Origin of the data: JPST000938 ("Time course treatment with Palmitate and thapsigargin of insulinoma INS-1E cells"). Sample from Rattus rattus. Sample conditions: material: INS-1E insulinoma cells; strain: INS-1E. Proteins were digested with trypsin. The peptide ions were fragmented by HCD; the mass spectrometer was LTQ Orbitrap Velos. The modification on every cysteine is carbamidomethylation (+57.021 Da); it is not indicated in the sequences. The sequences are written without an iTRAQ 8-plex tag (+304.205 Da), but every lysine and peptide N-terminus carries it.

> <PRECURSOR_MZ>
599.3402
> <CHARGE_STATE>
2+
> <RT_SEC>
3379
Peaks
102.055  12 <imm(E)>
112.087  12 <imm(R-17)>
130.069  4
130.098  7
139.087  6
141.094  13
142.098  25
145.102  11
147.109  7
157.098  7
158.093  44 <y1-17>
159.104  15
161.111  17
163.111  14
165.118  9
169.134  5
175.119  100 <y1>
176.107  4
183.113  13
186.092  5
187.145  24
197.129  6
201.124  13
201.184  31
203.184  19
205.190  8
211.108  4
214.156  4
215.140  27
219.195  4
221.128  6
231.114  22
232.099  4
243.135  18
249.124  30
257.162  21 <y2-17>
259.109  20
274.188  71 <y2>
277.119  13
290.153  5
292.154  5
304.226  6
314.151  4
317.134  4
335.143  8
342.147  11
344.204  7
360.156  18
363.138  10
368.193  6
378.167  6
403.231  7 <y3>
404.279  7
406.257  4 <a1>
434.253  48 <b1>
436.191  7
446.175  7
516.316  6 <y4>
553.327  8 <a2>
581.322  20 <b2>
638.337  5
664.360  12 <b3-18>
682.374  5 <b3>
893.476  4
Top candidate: EFTLEVR (99%)
Molecular formula: C47[13C]7H88N13[15N]O16
Precursor error: -4.1 ppm
Intensity explained: 41%
Bond coverage: 6 of 6
Residues whose order the peaks leave open: none